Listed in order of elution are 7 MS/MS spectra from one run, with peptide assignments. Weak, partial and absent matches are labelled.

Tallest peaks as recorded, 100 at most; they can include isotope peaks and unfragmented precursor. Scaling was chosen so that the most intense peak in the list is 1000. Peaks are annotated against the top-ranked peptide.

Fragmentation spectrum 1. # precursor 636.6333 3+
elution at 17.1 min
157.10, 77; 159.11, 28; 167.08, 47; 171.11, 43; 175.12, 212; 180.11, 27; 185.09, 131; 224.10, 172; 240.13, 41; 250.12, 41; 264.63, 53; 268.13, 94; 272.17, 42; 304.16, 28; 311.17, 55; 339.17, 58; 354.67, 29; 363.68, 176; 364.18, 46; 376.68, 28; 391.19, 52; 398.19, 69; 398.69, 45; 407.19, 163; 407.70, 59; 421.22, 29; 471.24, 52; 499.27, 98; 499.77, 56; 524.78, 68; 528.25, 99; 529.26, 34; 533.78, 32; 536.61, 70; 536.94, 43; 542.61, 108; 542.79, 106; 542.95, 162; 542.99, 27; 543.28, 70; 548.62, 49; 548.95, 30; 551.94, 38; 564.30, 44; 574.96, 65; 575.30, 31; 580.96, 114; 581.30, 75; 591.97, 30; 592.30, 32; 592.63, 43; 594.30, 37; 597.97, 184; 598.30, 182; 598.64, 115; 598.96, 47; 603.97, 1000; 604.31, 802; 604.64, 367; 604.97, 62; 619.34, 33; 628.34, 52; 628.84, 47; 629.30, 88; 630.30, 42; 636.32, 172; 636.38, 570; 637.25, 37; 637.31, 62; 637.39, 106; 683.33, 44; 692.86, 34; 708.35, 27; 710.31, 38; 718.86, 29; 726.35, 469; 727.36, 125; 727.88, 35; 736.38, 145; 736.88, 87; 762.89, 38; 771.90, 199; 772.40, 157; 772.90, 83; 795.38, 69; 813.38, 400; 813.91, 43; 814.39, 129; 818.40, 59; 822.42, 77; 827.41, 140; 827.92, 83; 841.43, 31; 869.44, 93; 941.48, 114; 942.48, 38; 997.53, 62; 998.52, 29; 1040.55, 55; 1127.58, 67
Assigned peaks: {"175.12": "y1", "304.16": "y2", "391.19": "y3", "528.25": "y4", "264.63": "y4^2+", "629.30": "y5", "726.35": "y6", "363.68": "y6^2+", "813.38": "y7", "407.19": "y7^2+", "941.48": "y8", "471.24": "y8^2+", "1040.55": "y9", "1127.58": "y10", "564.30": "y10^2+", "628.34": "y11^2+", "692.86": "y12^2+", "736.38": "y13^2+", "771.90": "y14^2+", "822.42": "y15^2+", "548.62": "y15^3+", "580.96": "y16^3+", "354.67": "y6-H2O^2+", "795.38": "y7-H2O", "398.19": "y7-H2O^2+", "619.34": "y11-H2O^2+", "762.89": "y14-H2O^2+", "167.08": "b2-H3PO4", "268.13": "b3-H3PO4", "339.17": "b4-H3PO4", "683.33": "b7-H3PO4", "869.44": "b9-H3PO4", "997.53": "b10-H3PO4", "499.27": "b10-H3PO4^2+", "542.79": "b11-H3PO4^2+", "818.40": "b16-H3PO4^2+", "603.97": "precursor-H3PO4^3+", "157.10": "int(SP-CO)", "185.09": "int(SP)", "364.18": "y6^2+ iso1", "398.69": "y7-H2O^2+ iso1", "407.70": "y7^2+ iso1", "499.77": "b10-H3PO4^2+ iso1", "529.26": "y4 iso1", "543.28": "b11-H3PO4^2+ iso1", "548.95": "y15^3+ iso1", "581.30": "y16^3+ iso1", "604.31": "precursor-H3PO4^3+ iso1", "604.64": "precursor-H3PO4^3+ iso2", "604.97": "precursor-H3PO4^3+ iso3", "628.84": "y11^2+ iso1", "630.30": "y5 iso1", "727.36": "y6 iso1", "736.88": "y13^2+ iso1", "772.40": "y14^2+ iso1", "772.90": "y14^2+ iso2", "814.39": "y7 iso1", "942.48": "y8 iso1", "998.52": "b10-H3PO4 iso1"}
Candidates, best first:
1. S(+79.97)PTASEKSVKSPTHSER [98%]
Mods: phosphorylation on S1
Precursor error: -0.3 ppm

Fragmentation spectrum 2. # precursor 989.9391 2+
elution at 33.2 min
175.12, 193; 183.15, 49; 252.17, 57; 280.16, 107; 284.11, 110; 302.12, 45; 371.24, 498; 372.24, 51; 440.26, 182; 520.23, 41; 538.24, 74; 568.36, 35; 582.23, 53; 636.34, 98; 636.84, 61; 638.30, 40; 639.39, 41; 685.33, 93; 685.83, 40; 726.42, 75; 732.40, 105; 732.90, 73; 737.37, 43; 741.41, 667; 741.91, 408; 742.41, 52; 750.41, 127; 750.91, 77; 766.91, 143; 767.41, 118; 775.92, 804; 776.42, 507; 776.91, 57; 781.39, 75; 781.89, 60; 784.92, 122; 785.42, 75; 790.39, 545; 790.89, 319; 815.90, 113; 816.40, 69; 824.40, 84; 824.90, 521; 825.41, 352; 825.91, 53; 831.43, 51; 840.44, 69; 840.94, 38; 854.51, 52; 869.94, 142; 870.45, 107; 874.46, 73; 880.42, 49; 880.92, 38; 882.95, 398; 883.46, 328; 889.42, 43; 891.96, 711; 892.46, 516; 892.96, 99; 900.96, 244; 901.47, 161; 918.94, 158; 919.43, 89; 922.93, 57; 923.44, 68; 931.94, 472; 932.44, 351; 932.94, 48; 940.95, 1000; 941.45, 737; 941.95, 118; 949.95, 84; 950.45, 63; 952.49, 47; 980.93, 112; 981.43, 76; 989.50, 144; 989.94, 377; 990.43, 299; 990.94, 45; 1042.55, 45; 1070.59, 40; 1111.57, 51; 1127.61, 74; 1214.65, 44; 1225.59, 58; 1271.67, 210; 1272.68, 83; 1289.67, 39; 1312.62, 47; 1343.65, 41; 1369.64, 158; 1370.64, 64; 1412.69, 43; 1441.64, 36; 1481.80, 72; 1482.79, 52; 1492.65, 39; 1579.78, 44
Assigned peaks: {"175.12": "y1", "371.24": "y3", "538.24": "y4", "737.37": "y6", "824.40": "y7", "952.49": "y8", "1225.59": "y11", "1312.62": "y12", "1369.64": "y13", "685.33": "y13^2+", "1579.78": "y15", "790.39": "y15^2+", "1441.64": "b14", "440.26": "y4-H3PO4", "520.23": "y4-H2O", "568.36": "y5-H3PO4", "639.39": "y6-H3PO4", "726.42": "y7-H3PO4", "854.51": "y8-H3PO4", "1070.59": "y10-H3PO4", "1127.61": "y11-H3PO4", "1214.65": "y12-H3PO4", "1271.67": "y13-H3PO4", "636.34": "y13-H3PO4^2+", "1481.80": "y15-H3PO4", "741.41": "y15-H3PO4^2+", "781.39": "y15-H2O^2+", "824.90": "y16-H3PO4^2+", "302.12": "b3-H3PO4", "1343.65": "b14-H3PO4", "940.95": "precursor-H3PO4^2+", "980.93": "precursor-H2O^2+", "989.94": "precursor^2+", "372.24": "y3 iso1", "636.84": "y13-H3PO4^2+ iso1", "685.83": "y13^2+ iso1", "741.91": "y15-H3PO4^2+ iso1", "742.41": "y15-H3PO4^2+ iso2", "781.89": "y15-H2O^2+ iso1", "790.89": "y15^2+ iso1", "825.41": "y16-H3PO4^2+ iso1", "825.91": "y16-H3PO4^2+ iso2", "941.45": "precursor-H3PO4^2+ iso1", "941.95": "precursor-H3PO4^2+ iso2", "981.43": "precursor-H2O^2+ iso1", "990.43": "precursor^2+ iso1", "990.94": "precursor^2+ iso2", "1272.68": "y13-H3PO4 iso1", "1370.64": "y13 iso1", "1482.79": "y15-H3PO4 iso1"}
Candidates, best first:
1. MTS(+79.97)PIGSGSEKSAKS(+79.97)PVR [90%]
2. MT(+79.97)SPIGSGSEKSAKS(+79.97)PVR [5%]
The site of the modification is ambiguous.
Mods: phosphorylation on S3 and phosphorylation on S15
Precursor error: +0.2 ppm

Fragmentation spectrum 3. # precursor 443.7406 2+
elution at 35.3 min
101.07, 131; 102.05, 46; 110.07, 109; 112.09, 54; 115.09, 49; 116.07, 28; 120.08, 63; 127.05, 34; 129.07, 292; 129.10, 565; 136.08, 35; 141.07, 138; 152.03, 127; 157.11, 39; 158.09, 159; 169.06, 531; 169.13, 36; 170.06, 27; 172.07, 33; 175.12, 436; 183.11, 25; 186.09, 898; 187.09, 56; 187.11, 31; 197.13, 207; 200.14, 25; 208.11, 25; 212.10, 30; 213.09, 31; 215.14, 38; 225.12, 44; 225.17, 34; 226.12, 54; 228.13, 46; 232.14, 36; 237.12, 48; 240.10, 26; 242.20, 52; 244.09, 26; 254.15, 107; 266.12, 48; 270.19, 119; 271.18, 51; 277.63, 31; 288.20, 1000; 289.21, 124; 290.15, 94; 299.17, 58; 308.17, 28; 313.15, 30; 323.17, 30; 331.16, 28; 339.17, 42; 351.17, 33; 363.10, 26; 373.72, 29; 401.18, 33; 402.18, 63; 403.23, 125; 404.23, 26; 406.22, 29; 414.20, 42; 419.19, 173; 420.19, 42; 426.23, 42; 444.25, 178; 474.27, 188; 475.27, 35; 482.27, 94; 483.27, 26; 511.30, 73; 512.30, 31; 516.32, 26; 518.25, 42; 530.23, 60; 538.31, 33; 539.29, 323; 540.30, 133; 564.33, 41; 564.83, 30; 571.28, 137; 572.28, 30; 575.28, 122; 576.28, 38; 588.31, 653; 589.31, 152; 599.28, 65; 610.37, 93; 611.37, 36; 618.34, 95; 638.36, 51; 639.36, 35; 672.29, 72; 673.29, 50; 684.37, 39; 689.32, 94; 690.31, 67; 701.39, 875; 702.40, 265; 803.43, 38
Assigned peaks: {"175.12": "y1", "290.15": "y2", "403.23": "y3", "474.27": "y4", "588.31": "y5", "701.39": "y6", "186.09": "b2", "299.17": "b3", "157.11": "y1-H2O", "571.28": "y5-NH3", "684.37": "y6-NH3", "169.06": "b2-NH3", "158.09": "a2", "271.18": "a3", "200.14": "int(NL-CO)", "228.13": "int(NL)", "414.20": "int(NALD)", "112.09": "Imm-R-NH3", "170.06": "b2-NH3 iso1", "187.09": "b2 iso1", "404.23": "y3 iso1", "475.27": "y4 iso1", "572.28": "y5-NH3 iso1", "589.31": "y5 iso1", "702.40": "y6 iso1"}
Candidates, best first:
1. ANLNALDR [95%]
Mods: none
Precursor error: -0.2 ppm

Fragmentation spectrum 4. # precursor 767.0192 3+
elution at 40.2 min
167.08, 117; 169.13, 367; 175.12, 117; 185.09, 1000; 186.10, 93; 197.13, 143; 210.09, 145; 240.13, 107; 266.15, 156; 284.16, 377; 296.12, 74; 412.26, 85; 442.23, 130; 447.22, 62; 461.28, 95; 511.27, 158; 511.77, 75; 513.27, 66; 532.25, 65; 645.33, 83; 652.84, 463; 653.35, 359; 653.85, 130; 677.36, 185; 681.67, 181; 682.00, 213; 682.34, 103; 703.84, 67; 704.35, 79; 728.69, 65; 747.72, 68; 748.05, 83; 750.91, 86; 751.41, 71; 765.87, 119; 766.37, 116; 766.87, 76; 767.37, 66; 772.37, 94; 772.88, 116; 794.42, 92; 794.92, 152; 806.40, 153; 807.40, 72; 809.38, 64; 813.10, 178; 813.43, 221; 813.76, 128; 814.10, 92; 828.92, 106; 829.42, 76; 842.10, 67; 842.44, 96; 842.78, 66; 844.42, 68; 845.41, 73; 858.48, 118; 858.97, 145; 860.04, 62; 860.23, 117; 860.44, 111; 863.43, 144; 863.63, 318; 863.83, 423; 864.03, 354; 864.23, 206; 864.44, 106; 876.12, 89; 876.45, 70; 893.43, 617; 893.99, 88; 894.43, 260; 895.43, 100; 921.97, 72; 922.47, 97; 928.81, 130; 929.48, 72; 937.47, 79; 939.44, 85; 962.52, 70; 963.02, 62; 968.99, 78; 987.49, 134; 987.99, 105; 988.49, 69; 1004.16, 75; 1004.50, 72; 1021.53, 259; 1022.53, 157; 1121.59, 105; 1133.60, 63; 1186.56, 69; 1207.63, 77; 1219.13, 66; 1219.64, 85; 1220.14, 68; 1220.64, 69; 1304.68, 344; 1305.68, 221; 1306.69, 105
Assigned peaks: {"175.12": "y1", "532.25": "y4", "645.33": "y5", "703.84": "y12^2+", "772.37": "y13^2+", "828.92": "y14^2+", "921.97": "y16^2+", "987.49": "y17^2+", "704.35": "y12^2+ iso1", "772.88": "y13^2+ iso1", "829.42": "y14^2+ iso1", "922.47": "y16^2+ iso1", "987.99": "y17^2+ iso1", "988.49": "y17^2+ iso2"}
Candidates, best first:
1. ASS(+79.97)MSVLHTSSKDDKLNENR [75%]
2. AS(+79.97)SMSVLHTSSKDDKLNENR [10%]
The site of the modification is ambiguous.

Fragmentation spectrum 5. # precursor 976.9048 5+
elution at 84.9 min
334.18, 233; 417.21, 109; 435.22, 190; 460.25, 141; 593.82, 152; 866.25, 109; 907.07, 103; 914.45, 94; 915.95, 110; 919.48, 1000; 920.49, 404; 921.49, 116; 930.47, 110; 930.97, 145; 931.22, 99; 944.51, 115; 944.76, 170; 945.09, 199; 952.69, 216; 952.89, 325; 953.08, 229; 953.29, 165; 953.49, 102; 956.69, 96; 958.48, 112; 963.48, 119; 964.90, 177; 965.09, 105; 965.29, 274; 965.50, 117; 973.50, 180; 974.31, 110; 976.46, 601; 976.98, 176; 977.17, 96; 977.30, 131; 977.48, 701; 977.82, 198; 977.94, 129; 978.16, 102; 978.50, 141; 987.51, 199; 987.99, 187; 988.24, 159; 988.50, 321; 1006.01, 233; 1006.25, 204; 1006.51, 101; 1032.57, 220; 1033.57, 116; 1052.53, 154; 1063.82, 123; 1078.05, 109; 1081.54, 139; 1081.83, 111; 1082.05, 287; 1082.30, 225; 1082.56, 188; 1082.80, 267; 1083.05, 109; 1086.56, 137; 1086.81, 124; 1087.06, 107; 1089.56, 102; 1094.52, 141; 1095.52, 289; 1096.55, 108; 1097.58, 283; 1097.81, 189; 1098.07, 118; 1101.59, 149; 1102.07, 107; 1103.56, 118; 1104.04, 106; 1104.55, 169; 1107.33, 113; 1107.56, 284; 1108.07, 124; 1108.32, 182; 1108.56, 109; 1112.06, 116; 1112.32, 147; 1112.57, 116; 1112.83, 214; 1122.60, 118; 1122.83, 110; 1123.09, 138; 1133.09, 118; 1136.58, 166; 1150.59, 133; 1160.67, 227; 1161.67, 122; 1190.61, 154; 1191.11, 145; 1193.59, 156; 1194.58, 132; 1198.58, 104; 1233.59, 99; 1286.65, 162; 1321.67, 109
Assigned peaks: no ion series assigned
Candidates, best first: unknown

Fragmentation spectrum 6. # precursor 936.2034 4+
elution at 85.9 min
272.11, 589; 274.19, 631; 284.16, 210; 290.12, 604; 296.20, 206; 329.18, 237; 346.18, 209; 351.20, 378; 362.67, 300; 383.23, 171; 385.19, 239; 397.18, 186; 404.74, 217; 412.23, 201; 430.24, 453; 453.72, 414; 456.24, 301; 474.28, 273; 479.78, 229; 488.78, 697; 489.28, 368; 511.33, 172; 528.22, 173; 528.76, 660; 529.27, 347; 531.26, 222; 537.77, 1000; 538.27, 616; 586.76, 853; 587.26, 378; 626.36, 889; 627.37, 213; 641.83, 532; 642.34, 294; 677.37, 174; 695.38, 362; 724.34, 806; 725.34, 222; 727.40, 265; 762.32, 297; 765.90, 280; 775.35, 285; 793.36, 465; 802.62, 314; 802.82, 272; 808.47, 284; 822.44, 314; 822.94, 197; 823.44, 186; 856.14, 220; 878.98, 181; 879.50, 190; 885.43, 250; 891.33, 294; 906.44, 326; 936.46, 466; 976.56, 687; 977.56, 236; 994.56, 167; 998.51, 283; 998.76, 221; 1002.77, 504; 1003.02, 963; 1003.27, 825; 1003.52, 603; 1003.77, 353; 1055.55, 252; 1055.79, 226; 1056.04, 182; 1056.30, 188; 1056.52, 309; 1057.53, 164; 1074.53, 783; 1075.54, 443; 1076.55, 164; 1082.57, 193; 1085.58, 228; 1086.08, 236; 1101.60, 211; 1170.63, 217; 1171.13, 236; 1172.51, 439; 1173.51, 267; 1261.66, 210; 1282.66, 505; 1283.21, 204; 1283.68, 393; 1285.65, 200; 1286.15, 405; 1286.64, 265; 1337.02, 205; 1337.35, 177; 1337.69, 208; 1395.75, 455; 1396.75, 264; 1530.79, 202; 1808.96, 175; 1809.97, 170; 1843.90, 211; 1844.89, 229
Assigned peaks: {"274.19": "y2", "528.22": "y4", "724.34": "y6", "362.67": "y6^2+", "891.33": "y7", "1172.51": "y10", "586.76": "y10^2+", "290.12": "b3", "531.26": "b5", "762.32": "b7", "1843.90": "b17", "1285.65": "b24^2+", "430.24": "y4-H3PO4", "626.36": "y6-H3PO4", "793.36": "y7-H3PO4", "397.18": "y7-H3PO4^2+", "906.44": "y8-H3PO4", "453.72": "y8-H3PO4^2+", "1074.53": "y10-H3PO4", "537.77": "y10-H3PO4^2+", "272.11": "b3-H2O", "385.19": "b4-H2O", "284.16": "int(SPV)", "296.20": "int(PVV)", "329.18": "int(SLQ)", "383.23": "int(SPVV)", "456.24": "int(PTEK)", "538.27": "y10-H3PO4^2+ iso1", "587.26": "y10^2+ iso1", "627.37": "y6-H3PO4 iso1", "725.34": "y6 iso1", "1075.54": "y10-H3PO4 iso1", "1076.55": "y10-H3PO4 iso2", "1173.51": "y10 iso1", "1286.15": "b24^2+ iso1", "1286.64": "b24^2+ iso2", "1844.89": "b17 iso1"}
Candidates, best first:
1. AMSLQC(+57.02)APTEKPLSDTIKSPVVSEPAIS(+79.97)PVSS(+79.97)VR [70%]
2. AMSLQC(+57.02)APTEKPLSDTIKSPVVSEPAIS(+79.97)PVS(+79.97)SVR [15%]
The site of the modification is ambiguous.

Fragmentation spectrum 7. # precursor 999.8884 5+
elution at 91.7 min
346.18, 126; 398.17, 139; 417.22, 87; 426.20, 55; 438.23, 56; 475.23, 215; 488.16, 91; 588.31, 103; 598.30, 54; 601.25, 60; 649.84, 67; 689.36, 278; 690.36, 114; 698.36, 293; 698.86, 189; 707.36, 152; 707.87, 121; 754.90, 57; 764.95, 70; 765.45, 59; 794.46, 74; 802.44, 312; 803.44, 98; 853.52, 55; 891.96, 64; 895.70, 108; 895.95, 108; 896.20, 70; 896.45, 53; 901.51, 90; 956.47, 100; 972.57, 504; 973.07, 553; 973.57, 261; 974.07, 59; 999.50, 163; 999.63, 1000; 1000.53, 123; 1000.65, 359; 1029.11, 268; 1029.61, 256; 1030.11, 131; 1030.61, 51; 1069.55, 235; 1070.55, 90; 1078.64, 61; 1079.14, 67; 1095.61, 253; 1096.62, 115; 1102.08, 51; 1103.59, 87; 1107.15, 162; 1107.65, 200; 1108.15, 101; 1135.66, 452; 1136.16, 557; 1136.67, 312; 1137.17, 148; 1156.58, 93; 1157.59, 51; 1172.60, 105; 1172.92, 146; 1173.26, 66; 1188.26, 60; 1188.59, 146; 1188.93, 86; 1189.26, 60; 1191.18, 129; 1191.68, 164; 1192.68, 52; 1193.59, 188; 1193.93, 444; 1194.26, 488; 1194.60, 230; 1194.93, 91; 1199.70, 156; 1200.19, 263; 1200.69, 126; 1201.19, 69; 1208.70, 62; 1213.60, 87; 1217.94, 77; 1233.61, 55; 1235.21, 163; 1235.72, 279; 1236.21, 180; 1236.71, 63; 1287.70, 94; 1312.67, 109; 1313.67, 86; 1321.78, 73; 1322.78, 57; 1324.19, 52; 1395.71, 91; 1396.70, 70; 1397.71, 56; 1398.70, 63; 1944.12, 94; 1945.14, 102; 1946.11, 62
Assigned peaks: no ion series assigned
Candidates, best first: no reliable match

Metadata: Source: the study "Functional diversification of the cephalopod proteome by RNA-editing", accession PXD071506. Organisms in this study: Homo sapiens and Doryteuthis pealeii. The study examines how extensive ADAR-mediated RNA editing (protein recoding) in the squid Doryteuthis pealeii reshapes the proteome, covering protein abundance, stability, subcellular localization, post-translational modifications and enzyme activity. It uses multi-protease abundance proteomics, phosphoproteomics and solvent-shift assays, with follow-up functional work on edited variants of the E3 ligase MARCHF5. The digest was prepared with trypsin. The mass spectrometer used was Orbitrap Exploris 480, with HCD as the fragmentation method.